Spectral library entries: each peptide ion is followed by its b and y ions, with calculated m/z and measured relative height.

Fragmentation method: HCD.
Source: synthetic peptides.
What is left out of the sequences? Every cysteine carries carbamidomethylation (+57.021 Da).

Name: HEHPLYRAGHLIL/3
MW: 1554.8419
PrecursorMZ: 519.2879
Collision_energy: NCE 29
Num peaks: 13
132.102 29 y1+
245.186 12 y2+
267.109 13 b2+
404.168 5 b3+
531.267 4 b9++
576.848 3 y10++
599.797 100 b10++
645.378 6 y11++
656.339 50 b11++
709.899 2 y12++
712.881 3 b12++
1061.528 1 b9+
1152.689 2 y10+

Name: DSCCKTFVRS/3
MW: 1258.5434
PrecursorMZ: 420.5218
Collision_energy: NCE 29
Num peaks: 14
106.050 77 y1+
203.066 15 b2+
254.648 4 y4++
262.151 17 y2+
361.219 59 y3+
369.219 11 y6++
449.234 47 y7++
508.288 71 y4+
529.250 100 y8++
572.766 37 y9++
577.758 11 b9++
609.336 50 y5+
737.430 17 y6+
897.461 5 y7+

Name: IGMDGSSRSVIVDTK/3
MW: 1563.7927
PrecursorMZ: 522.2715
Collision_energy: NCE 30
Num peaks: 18
147.113 7 y1+
171.113 8 b2+
248.160 34 y2+
302.153 1 b3+
363.187 6 y3+
417.180 1 b4+
462.256 5 y4+
495.737 1 b10++
546.306 1 y10++
552.279 1 b11++
574.817 18 y11++
632.331 22 y12++
659.327 1 b13++
697.851 23 y13++
726.362 100 y14++
761.440 1 y7+
990.467 4 b10+
1263.654 1 y12+

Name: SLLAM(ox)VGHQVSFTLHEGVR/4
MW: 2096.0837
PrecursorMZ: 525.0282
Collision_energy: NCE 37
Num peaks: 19
175.119 37 y1+
201.123 93 b2+
299.159 72 y5++
314.207 13 b3+
331.209 40 y3+
460.251 65 y4+
523.275 17 y9++
571.623 12 y15+++
595.302 19 y16+++
597.310 100 y5+
705.368 14 y12++
710.394 45 y6+
783.413 16 y14++
811.442 35 y7+
825.429 21 b8+
958.510 16 y8+
1045.542 39 y9+
1144.611 32 y10+
1272.670 16 y11+

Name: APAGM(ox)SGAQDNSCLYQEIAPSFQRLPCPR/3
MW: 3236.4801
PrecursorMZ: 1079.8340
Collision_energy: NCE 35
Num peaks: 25
169.097 60 b2+
175.119 16 y1+
240.134 21 b3+
297.156 27 b4+
444.191 20 b5+
529.255 34 y4+
588.245 10 b7+
629.330 55 y10++
642.339 16 y5+
664.848 48 y11++
721.390 27 y12++
785.912 23 y13++
849.941 28 y14++
931.473 51 y15++
988.015 28 y16++
1068.030 21 y17++
1111.546 50 y18++
1168.567 100 y19++
1226.081 43 y20++
1290.110 45 y21++
1325.629 23 y22++
1354.139 60 y23++
1355.123 48 b25++
1397.655 58 y24++
1499.684 12 y26++